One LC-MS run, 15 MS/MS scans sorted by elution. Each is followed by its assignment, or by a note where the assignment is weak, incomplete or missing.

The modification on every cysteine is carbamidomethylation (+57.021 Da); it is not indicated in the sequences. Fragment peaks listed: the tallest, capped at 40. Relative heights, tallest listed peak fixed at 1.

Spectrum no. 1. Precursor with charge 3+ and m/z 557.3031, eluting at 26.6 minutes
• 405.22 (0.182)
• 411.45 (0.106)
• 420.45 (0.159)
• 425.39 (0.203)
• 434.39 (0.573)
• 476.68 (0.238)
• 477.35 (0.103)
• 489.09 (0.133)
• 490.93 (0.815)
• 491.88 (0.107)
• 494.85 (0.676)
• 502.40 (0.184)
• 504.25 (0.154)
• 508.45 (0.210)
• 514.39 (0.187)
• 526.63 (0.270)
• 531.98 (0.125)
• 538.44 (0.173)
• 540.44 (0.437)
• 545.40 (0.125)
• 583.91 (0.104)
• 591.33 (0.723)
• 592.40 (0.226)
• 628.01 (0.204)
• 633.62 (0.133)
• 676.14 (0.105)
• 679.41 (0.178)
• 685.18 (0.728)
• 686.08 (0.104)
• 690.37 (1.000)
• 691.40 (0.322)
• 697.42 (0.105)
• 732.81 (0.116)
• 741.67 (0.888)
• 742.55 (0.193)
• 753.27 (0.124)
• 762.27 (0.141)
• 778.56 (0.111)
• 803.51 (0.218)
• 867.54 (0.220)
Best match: GMINKVSHLVSVKEQ[Deamidated] (very likely)
Monoisotopic mass: 1668.8869 Da; Precursor mass error: +0.3 ppm
Interpreted peaks:
405.22 y3
504.25 y4
591.33 y5
690.37 y6
803.51 y7
514.39 y9 2+
628.01 y11 2+
685.18 y12 2+
741.67 y13 2+
494.85 y13 3+
867.54 b8
434.39 b8 2+
490.93 b9 2+
540.44 b10 2+
583.91 b11 2+
633.62 b12 2+
697.42 b13 2+
425.39 b8-H2O 2+
592.40 y5 isotope
691.40 y6 isotope

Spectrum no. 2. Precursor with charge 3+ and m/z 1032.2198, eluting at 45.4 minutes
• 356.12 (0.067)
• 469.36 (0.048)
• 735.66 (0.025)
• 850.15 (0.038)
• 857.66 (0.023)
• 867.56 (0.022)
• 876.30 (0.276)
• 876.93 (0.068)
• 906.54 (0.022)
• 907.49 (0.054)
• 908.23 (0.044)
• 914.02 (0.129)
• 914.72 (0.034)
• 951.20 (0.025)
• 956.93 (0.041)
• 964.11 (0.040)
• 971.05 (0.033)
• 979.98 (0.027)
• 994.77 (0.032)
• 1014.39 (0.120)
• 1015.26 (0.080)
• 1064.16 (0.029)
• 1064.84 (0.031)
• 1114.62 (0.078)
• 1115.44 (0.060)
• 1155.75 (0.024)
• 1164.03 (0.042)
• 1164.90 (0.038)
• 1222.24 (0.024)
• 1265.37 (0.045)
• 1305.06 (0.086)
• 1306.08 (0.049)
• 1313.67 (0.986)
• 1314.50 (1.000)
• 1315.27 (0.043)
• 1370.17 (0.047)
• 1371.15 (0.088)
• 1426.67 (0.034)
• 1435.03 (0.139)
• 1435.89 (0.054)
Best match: LLEIPSDVTVTLN[Deamidated]DNNTVAVKGPKGELTR (toss-up); alternatively LLEIPSDVTVTLNDN[Deamidated]NTVAVKGPKGELTR (long shot); alternatively LLEIPSDVTVTLNDNN[Deamidated]TVAVKGPKGELTR (long shot)
The peaks do not settle the modification site.
Interpreted peaks for the first candidate:
857.66 y8
1155.75 y11
735.66 y14 2+
850.15 y16 2+
907.49 y17 2+
964.11 y18 2+
1014.39 y19 2+
1064.16 y20 2+
1114.62 y21 2+
1164.03 y22 2+
1265.37 y24 2+
1313.67 y25 2+
876.30 y25 3+
1370.17 y26 2+
914.02 y26 3+
1435.03 y27 2+
994.77 y28 3+
356.12 b3
469.36 b4
867.56 b8
1305.06 y25-H2O 2+ or y25-NH3 2+

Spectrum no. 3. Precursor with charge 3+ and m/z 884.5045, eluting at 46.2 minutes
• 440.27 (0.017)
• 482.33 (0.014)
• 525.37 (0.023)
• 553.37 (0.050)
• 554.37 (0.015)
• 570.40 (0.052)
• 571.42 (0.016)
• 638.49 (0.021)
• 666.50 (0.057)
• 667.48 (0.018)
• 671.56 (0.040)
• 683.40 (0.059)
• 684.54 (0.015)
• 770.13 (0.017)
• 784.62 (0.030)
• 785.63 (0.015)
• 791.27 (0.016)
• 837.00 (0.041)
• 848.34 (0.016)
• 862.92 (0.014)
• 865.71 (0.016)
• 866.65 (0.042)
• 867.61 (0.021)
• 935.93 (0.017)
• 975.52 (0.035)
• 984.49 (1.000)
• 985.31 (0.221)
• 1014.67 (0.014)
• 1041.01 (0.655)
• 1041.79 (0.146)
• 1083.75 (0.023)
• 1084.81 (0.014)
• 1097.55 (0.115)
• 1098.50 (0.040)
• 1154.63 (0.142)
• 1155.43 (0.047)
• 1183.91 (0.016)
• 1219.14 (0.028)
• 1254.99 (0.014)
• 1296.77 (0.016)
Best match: AAAEN[Deamidated]IIPTSTGAAKAVSLVLPELKGK picked at isotope +1 (likely); alternatively AAAENIIPTSTGAAKAVSLVLPELKGK picked at isotope +2 (long shot)
The 1 Da shift has two readings: isotope or deamidation.
Interpreted peaks for the first candidate:
671.56 y6
1083.75 y10
984.49 y20 2+
1041.01 y21 2+
1097.55 y22 2+
1154.63 y23 2+
1219.14 y24 2+
837.00 y25 3+
866.65 y8-NH3
553.37 b6-H2O
666.50 b7-H2O
554.37 b6-H2O isotope
667.48 b7-H2O isotope
867.61 y8-NH3 isotope
1084.81 y10 isotope

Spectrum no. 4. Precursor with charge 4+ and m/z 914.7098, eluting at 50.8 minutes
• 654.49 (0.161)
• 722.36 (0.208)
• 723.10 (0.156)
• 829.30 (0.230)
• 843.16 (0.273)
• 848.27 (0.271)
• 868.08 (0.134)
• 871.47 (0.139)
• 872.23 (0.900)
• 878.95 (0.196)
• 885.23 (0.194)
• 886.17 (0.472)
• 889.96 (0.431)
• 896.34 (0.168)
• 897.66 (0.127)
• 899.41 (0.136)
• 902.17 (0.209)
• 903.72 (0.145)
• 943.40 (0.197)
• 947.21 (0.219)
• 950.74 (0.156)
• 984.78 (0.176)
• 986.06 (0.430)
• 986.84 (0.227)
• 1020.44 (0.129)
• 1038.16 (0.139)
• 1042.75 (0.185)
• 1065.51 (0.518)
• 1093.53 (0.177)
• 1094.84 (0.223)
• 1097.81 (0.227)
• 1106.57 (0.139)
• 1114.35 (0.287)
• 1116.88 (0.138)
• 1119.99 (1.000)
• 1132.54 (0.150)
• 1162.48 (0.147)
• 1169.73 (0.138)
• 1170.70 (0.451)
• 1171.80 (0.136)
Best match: VAKYNQ[Deamidated]LLRIEDQLAETAQYHGIN[Deamidated]SFYNLNK (long shot); alternatively VAKYN[Deamidated]QLLRIEDQLAETAQYHGIN[Deamidated]SFYNLNK (long shot); alternatively VAKYNQLLRIEDQ[Deamidated]LAETAQYHGIN[Deamidated]SFYNLNK (long shot); alternatively VAKYNQLLRIEDQLAETAQYHGINSFYN[Deamidated]LNK picked at isotope +1 (long shot)
Interpreted peaks for the first candidate:
1170.70 y10
654.49 y11 2+
886.17 y15 2+
950.74 y16 2+
986.06 y17 2+
1042.75 y18 2+
1106.57 y19 2+
1065.51 y27 3+
1119.99 y28 3+
723.10 b12 2+
878.95 b15 2+
1093.53 b19 2+
1171.80 y10 isotope

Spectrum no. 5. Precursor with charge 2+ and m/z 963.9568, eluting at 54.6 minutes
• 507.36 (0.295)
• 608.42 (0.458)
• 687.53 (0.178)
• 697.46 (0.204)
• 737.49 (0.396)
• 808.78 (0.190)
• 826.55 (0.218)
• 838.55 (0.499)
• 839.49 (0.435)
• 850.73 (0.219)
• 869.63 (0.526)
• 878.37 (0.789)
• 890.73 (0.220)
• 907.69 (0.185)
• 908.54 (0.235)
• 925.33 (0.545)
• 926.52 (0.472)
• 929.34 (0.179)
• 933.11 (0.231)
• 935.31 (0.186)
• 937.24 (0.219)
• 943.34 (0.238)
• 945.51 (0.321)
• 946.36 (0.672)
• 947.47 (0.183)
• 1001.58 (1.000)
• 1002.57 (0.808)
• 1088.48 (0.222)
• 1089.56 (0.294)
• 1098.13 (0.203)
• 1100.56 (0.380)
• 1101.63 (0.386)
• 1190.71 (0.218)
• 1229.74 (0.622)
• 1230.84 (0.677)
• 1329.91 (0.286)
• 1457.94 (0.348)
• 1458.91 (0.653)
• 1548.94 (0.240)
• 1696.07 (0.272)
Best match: unassigned

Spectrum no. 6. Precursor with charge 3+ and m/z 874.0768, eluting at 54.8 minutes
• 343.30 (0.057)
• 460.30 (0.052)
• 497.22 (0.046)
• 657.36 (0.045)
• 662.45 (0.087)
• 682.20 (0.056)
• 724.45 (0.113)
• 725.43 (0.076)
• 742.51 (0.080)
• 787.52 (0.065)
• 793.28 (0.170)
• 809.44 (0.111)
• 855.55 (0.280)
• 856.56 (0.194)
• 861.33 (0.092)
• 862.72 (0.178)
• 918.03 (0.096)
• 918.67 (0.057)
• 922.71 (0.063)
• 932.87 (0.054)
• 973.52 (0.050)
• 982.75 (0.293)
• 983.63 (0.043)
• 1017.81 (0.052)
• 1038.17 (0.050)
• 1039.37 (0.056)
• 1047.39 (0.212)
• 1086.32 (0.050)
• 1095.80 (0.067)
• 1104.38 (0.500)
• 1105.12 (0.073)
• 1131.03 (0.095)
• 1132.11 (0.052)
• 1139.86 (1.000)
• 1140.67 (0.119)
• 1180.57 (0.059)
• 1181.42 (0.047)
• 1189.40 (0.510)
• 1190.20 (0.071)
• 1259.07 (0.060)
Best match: NEVANEENNQDALQ[Deamidated]KLFSDIATR (long shot); alternatively NEVANEENNQ[Deamidated]DALQKLFSDIATR (long shot); alternatively NEVANEENN[Deamidated]QDALQKLFSDIATR (long shot); alternatively NEVANEEN[Deamidated]NQDALQKLFSDIATR (long shot)
The peaks do not settle the modification site.
Interpreted peaks for the first candidate:
460.30 y4
662.45 y6
809.44 y7
922.71 y8
861.33 y15 2+
918.03 y16 2+
982.75 y17 2+
1047.39 y18 2+
1104.38 y19 2+
1139.86 y20 2+
1189.40 y21 2+
793.28 y21 3+
343.30 b3
657.36 b6
973.52 y17-H2O 2+
1038.17 y18-H2O 2+
1131.03 y20-H2O 2+ or y20-NH3 2+

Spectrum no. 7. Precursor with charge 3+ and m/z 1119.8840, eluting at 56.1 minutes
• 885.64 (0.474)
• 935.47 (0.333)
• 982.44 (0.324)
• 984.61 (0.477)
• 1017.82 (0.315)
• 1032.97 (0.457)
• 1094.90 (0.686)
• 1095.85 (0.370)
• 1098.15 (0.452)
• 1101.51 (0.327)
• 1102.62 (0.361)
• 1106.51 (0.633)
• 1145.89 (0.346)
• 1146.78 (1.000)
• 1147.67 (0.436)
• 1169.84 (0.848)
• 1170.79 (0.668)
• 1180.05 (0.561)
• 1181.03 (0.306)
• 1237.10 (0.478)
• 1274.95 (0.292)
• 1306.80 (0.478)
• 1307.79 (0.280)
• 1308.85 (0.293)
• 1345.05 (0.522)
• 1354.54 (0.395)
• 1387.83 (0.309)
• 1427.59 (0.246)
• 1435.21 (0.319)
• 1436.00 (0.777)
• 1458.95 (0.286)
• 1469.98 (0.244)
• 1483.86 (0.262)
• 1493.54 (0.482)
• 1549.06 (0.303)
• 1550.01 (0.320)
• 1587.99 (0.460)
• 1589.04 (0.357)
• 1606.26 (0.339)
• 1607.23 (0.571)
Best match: YN[Deamidated]QLLRIEDQLAETAQ[Deamidated]YHGINSFYNLNK (long shot); alternatively YNQ[Deamidated]LLRIEDQLAETAQ[Deamidated]YHGINSFYNLNK (long shot); alternatively YN[Deamidated]QLLRIEDQLAETAQYHGIN[Deamidated]SFYNLNK (long shot); alternatively YN[Deamidated]QLLRIEDQ[Deamidated]LAETAQYHGINSFYNLNK (long shot)
The peaks do not settle the modification site.
Interpreted peaks for the first candidate:
885.64 y7
1169.84 y10
1306.80 y11
1469.98 y12
1146.78 b9
1274.95 b10
1387.83 b11
1458.95 b12
1587.99 b13
1354.54 b23 2+
1436.00 b24 2+
1427.59 b24-NH3 2+
1483.86 b25-H2O 2+
1147.67 b9 isotope
1170.79 y10 isotope
1307.79 y11 isotope
1589.04 b13 isotope

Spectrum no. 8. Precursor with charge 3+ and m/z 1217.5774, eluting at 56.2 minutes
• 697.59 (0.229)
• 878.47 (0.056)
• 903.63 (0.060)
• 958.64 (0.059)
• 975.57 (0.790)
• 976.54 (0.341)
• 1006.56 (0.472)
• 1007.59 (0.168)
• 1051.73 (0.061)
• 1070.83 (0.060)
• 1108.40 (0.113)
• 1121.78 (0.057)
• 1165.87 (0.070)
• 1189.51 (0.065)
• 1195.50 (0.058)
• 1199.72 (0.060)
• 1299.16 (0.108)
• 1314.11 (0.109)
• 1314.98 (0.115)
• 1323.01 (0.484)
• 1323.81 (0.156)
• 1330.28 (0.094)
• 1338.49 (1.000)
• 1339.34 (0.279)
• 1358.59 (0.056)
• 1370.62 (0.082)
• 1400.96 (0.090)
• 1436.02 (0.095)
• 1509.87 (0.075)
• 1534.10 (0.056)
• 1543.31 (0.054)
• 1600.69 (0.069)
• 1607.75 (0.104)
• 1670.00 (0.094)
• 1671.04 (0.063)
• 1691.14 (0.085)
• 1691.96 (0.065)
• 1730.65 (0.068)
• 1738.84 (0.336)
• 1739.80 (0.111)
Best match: RLAYEINDFRDGFYQ[Deamidated]IVNVQSDAAAVQEFDR (long shot); alternatively RLAYEIN[Deamidated]DFRDGFYQIVNVQSDAAAVQEFDR (long shot); alternatively RLAYEINDFRDGFYQIVN[Deamidated]VQSDAAAVQEFDR (long shot); alternatively RLAYEINDFRDGFYQIVNVQ[Deamidated]SDAAAVQEFDR (long shot)
The peaks do not settle the modification site.
Interpreted peaks for the first candidate:
1006.56 y9
1121.78 y10
1436.02 y13
1338.49 y23 2+
1509.87 y26 2+
1691.14 y29 2+
1165.87 y30 3+
975.57 b8
697.59 b11 2+
1051.73 b17 2+
1108.40 b18 2+
1323.01 b22 2+
1358.59 b23 2+
1543.31 b27 2+
1607.75 b28 2+
1738.84 b30 2+
958.64 b8-NH3
1314.11 b22-H2O 2+
976.54 b8 isotope
1007.59 y9 isotope

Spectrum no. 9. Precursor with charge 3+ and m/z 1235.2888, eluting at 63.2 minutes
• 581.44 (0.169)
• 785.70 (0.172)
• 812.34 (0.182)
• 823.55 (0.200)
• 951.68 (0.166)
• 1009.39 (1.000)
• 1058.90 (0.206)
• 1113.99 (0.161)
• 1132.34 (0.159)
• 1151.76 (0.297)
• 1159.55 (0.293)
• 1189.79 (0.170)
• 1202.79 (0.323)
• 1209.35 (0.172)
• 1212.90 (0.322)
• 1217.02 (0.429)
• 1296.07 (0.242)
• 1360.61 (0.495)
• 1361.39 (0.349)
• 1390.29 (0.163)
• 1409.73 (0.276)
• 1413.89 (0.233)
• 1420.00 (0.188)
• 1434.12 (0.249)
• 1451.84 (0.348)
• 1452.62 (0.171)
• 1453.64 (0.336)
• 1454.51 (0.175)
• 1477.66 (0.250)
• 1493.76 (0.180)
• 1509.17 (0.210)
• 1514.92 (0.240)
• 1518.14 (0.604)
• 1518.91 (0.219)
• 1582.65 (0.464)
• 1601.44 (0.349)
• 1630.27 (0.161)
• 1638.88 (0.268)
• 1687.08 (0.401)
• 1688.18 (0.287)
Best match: NLSIIKESVEVNN[Deamidated]FVPEYLTFDAEKLEGTFTR (toss-up); alternatively NLSIIKESVEVN[Deamidated]NFVPEYLTFDAEKLEGTFTR (long shot)
The peaks do not settle the modification site.
Interpreted peaks for the first candidate:
581.44 y5
823.55 y7
951.68 y8
1151.76 y10
1413.89 y12
1514.92 y13
1009.39 y17 2+
1058.90 y18 2+
1132.34 y19 2+
1189.79 y20 2+
1360.61 y23 2+
1453.64 y25 2+
1518.14 y26 2+
1582.65 y27 2+
1638.88 y28 2+
1212.90 b11

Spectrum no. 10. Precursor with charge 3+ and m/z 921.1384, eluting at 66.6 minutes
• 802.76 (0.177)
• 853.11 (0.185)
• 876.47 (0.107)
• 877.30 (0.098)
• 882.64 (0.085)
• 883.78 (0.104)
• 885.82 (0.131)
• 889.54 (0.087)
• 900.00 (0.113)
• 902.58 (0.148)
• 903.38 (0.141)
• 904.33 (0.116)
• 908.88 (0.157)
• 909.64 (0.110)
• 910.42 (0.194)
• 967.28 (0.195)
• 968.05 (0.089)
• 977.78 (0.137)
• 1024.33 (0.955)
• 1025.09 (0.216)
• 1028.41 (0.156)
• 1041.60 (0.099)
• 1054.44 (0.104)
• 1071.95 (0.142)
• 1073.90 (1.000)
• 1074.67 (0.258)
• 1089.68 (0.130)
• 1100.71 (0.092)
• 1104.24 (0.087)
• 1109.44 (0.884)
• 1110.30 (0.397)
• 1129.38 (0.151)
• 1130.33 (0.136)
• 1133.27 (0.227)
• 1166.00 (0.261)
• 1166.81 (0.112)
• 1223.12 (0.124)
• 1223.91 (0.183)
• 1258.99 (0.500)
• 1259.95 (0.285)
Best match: MLADLAVN[Deamidated]DLTAFNQ[Deamidated]LADAAKAQLNK (long shot); alternatively MLADLAVN[Deamidated]DLTAFN[Deamidated]QLADAAKAQLNK (long shot); alternatively MLADLAVN[Deamidated]DLTAFNQLADAAKAQ[Deamidated]LNK (long shot); alternatively MLADLAVN[Deamidated]DLTAFNQLADAAKAQLN[Deamidated]K (long shot)
The peaks do not settle the modification site.
Interpreted peaks for the first candidate:
802.76 y15 2+
853.11 y16 2+
967.28 y18 2+
1024.33 y19 2+
1073.90 y20 2+
1109.44 y21 2+
1223.91 y23 2+
1258.99 y24 2+
902.58 b17 2+

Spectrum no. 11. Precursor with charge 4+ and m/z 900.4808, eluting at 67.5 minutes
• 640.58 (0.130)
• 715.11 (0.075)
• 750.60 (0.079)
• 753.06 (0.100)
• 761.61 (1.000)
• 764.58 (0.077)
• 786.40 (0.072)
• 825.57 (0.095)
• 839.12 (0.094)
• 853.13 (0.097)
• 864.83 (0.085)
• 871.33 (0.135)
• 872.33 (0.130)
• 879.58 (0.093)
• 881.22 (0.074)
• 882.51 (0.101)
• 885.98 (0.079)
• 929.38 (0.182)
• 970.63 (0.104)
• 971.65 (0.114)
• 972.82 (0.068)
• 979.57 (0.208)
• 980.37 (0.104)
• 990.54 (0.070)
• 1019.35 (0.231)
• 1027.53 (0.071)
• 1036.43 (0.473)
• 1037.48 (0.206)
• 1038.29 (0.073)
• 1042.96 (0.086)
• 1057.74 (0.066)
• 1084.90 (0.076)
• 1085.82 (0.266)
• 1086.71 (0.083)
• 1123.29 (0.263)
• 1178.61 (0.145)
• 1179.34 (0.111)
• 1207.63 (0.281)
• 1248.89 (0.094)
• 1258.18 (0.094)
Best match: KAMLEDIAVLTGGEVITEDLGLDLKSTQIAQ[Deamidated]LGR (long shot); alternatively KAMLEDIAVLTGGEVITEDLGLDLKSTQ[Deamidated]IAQLGR (long shot); alternatively KAMLEDIAVLTGGEVITEDLGLDLKSTQIAQLGR picked at isotope +1 (long shot)
Interpreted peaks for the first candidate:
786.40 y7
929.38 y17 2+
1036.43 y19 2+
1179.34 y22 2+
1207.63 y23 2+
1258.18 y24 2+
715.11 b14 2+
764.58 b15 2+
1027.53 y19-H2O 2+
761.61 y21-H2O 3+

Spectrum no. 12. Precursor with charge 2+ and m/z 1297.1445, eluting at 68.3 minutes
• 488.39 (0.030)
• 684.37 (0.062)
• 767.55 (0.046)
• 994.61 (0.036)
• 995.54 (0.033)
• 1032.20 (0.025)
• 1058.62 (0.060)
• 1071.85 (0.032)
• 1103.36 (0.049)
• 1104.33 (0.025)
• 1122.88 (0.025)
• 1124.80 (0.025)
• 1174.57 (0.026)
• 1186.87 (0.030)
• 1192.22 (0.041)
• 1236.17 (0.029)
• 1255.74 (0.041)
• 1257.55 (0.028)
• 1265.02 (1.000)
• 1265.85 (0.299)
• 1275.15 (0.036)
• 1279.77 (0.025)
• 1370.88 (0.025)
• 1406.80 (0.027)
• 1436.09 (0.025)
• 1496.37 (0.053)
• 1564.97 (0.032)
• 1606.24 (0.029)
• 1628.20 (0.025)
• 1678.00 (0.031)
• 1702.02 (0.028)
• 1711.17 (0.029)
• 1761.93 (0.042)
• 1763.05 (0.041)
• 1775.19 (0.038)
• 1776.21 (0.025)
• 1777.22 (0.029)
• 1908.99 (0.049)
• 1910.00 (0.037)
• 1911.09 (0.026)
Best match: TGNDAMEVFEQALKNIM[Oxidation]PVLEVK picked at isotope +1 (likely); alternatively TGN[Deamidated]DAMEVFEQALKNIM[Oxidation]PVLEVK (long shot)
The 1 Da shift has two readings: isotope or deamidation.
Interpreted peaks for the first candidate:
488.39 y4
684.37 y6
1058.62 y9
1186.87 y10
1370.88 y12
1775.19 y15
1103.36 y19 2+
1406.80 b13
1761.93 b16
1908.99 b17
1763.05 b16 isotope
1776.21 y15 isotope
1910.00 b17 isotope

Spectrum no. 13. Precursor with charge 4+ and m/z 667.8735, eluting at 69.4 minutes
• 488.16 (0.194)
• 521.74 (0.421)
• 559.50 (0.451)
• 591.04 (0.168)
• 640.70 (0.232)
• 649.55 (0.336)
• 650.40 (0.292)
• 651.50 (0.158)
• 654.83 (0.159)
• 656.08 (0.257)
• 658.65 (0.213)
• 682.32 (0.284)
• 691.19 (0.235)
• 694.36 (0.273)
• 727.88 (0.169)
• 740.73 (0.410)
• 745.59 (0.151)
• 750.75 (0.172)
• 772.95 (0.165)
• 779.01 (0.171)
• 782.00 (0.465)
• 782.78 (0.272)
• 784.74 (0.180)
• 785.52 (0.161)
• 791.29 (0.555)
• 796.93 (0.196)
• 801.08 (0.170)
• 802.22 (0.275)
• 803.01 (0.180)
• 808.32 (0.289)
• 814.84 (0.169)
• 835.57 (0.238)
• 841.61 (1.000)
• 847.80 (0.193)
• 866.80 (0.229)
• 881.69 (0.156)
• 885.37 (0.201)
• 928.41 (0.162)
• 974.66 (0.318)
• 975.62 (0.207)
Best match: VGKKLLEIPSDVTVTLNDNNTVAVK picked at isotope +1 (long shot); alternatively VGKKLLEIPSDVTVTLN[Deamidated]DNNTVAVK (long shot); alternatively VGKKLLEIPSDVTVTLNDN[Deamidated]NTVAVK (long shot); alternatively VGKKLLEIPSDVTVTLNDNN[Deamidated]TVAVK (long shot)
Interpreted peaks for the first candidate:
974.66 y9
881.69 b8
591.04 b11 2+
640.70 b12 2+
691.19 b13 2+
740.73 b14 2+
791.29 b15 2+
847.80 b16 2+
782.00 b15-H2O 2+
975.62 y9 isotope

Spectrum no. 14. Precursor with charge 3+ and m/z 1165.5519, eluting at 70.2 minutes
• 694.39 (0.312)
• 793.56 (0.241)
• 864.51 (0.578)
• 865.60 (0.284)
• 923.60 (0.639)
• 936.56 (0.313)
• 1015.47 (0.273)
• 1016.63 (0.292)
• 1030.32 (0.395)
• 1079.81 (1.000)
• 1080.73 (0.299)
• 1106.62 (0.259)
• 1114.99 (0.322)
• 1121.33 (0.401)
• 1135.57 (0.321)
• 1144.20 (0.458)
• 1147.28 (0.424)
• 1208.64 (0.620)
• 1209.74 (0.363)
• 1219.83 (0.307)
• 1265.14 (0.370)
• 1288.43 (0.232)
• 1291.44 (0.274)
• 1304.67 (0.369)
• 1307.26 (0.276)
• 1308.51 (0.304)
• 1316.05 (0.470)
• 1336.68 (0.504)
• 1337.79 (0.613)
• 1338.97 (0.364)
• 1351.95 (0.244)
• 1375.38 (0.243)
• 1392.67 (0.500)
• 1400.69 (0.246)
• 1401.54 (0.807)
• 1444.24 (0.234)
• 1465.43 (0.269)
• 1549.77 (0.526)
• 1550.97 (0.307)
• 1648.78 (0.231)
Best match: LAYEINDFRDGFYQ[Deamidated]IVNVQSDAAAVQEFDR (long shot); alternatively LAYEINDFR[Deamidated]DGFYQIVNVQSDAAAVQEFDR (long shot); alternatively LAYEIN[Deamidated]DFRDGFYQIVNVQSDAAAVQEFDR (long shot); alternatively LAYEINDFRDGFYQIVN[Deamidated]VQSDAAAVQEFDR (long shot)
The peaks do not settle the modification site.
Interpreted peaks for the first candidate:
694.39 y5
793.56 y6
864.51 y7
1208.64 y11
1336.68 y12
1549.77 y14
1648.78 y15
1265.14 y22 2+
1144.20 b19 2+
1316.05 b23 2+
1351.95 b24 2+
1401.54 b25 2+
1465.43 b26 2+
1444.24 y25-H2O 2+
1307.26 b23-H2O 2+
865.60 y7 isotope
1209.74 y11 isotope
1550.97 y14 isotope

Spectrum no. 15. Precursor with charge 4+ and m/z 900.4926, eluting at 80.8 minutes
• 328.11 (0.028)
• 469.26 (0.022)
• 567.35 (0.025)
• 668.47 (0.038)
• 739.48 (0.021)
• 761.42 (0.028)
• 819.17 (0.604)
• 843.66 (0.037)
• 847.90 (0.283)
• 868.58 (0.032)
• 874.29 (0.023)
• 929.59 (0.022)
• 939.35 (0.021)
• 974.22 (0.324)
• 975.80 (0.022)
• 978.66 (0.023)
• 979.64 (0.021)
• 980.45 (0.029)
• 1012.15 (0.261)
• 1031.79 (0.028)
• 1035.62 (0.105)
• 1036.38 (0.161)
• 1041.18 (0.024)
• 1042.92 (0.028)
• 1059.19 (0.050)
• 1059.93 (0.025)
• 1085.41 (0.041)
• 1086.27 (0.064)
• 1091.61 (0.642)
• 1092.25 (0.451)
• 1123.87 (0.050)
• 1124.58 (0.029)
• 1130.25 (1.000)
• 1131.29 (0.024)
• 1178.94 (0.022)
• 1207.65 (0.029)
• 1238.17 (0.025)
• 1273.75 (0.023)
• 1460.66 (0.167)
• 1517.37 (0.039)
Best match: [Delta:H(2)C(2)]-SVDPAANPYLALSVLLAAGLDGIKNKLEAPAPIDR (long shot)
Interpreted peaks:
668.47 y6
739.48 y7
868.58 y8
819.17 y15 2+
1031.79 y20 2+
1035.62 y30 3+
1091.61 y32 3+
328.11 b3
567.35 b6
1036.38 b10-H2O

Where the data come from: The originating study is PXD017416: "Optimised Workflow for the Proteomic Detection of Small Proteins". Sample species: Bacillus subtilis subsp. subtilis str. 168. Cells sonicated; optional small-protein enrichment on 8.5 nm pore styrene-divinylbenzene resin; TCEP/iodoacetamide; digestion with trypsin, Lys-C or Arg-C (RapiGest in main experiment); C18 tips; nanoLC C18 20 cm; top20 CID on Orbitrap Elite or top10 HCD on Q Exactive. Experimental condition: strain: 168 trp+; material: cells (intracellular proteins); extract: Arg-C digest; method: LTQ Orbitrap Elite, CID. The digestion used trypsin. Fragmentation method: CID. Fragment m/z values are accurate only to about 0.5.